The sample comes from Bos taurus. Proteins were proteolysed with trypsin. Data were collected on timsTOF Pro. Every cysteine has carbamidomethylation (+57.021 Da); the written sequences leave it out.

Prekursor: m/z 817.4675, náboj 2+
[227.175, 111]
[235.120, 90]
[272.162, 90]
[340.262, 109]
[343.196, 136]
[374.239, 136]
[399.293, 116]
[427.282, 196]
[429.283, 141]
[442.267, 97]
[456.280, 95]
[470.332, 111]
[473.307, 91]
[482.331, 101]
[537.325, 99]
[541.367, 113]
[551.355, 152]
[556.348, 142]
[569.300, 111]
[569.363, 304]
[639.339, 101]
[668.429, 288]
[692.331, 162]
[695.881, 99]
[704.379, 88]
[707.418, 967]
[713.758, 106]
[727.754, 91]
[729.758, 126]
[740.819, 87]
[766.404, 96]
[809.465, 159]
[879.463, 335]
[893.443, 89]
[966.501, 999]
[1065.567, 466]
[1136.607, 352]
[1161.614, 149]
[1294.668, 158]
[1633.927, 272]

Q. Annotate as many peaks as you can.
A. y3 = 374.239; y4 = 473.307; y6 = 707.418; y8 = 879.463; y9 = 966.501; y10 = 1065.567; y11 = 1136.607; y13 = 1294.668; y14(2+) = 704.379; b2 = 227.175; b3 = 340.262; b6 = 569.363; b7 = 668.429; b12 = 1161.614; y4-NH3 = 456.280; b6-H2O = 551.355; a6 = 541.367; parent = 1633.927; internal PH = 235.120; internal LSAA = 343.196

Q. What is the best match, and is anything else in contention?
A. LLLSAAVSGDPHVVQK (99%)

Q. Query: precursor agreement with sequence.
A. The theoretical value, m/z 817.4672, yields a relative error of +0.3 ppm.

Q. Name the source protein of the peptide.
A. Oviduct-specific glycoprotein (OVGP1, Q28042), residues 176 to 191 (not unique: other genes encoding it, 1).